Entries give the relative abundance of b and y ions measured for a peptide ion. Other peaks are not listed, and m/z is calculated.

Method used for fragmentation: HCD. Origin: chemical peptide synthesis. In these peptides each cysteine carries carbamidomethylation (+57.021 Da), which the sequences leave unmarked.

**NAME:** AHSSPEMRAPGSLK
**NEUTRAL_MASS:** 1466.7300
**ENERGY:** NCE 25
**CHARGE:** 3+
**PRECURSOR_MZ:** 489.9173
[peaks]
    (147.113, 70) y1
    (209.103, 390) b2
    (260.197, 10) y2
    (296.135, 40) b3
    (383.167, 20) b4
    (430.245, 260) y8²⁺
    (501.303, 20) y5
    (543.292, 120) y10²⁺
    (586.808, 140) y11²⁺
    (604.777, 60) b12²⁺
    (609.263, 60) b6
    (630.324, 999) y12²⁺
    (661.320, 50) b13²⁺
    (698.854, 20) y13²⁺

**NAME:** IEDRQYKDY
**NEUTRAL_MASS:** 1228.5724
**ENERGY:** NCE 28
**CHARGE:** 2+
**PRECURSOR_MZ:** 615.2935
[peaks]
    (182.081, 60) y1
    (243.134, 100) b2
    (297.108, 200) y2
    (358.161, 30) b3
    (425.203, 100) y3
    (436.717, 40) y6²⁺
    (467.243, 180) b7²⁺
    (494.230, 190) y7²⁺
    (514.262, 30) b4
    (524.757, 999) b8²⁺
    (558.751, 110) y8²⁺
    (588.266, 30) y4
    (642.321, 80) b5
    (805.384, 360) b6
    (872.426, 40) y6
    (933.479, 270) b7
    (987.453, 110) y7
    (1048.506, 40) b8
    (1116.496, 90) y8

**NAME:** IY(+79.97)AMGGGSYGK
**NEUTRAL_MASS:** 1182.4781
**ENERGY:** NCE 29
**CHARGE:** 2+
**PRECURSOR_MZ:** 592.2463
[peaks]
    (147.113, 60) y1
    (204.134, 130) y2
    (357.121, 749) b2
    (367.198, 90) y3
    (428.158, 519) b3
    (454.230, 40) y4
    (511.251, 50) y5
    (559.199, 100) b4
    (568.273, 120) y6
    (616.220, 20) b5
    (625.294, 609) y7
    (756.334, 390) y8
    (817.295, 20) b8
    (827.372, 999) y9
    (1070.401, 579) y10

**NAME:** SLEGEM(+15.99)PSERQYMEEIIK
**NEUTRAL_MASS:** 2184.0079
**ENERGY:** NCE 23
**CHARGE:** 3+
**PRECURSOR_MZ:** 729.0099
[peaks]
    (147.113, 30) y1
    (201.123, 280) b2
    (260.197, 20) y2
    (330.166, 70) b3
    (387.187, 10) b4
    (663.265, 20) b6
    (669.840, 10) y10²⁺
    (761.882, 340) y12²⁺
    (835.400, 120) y13²⁺
    (899.921, 70) y14²⁺
    (925.470, 10) y7
    (928.432, 649) y15²⁺
    (992.953, 999) y16²⁺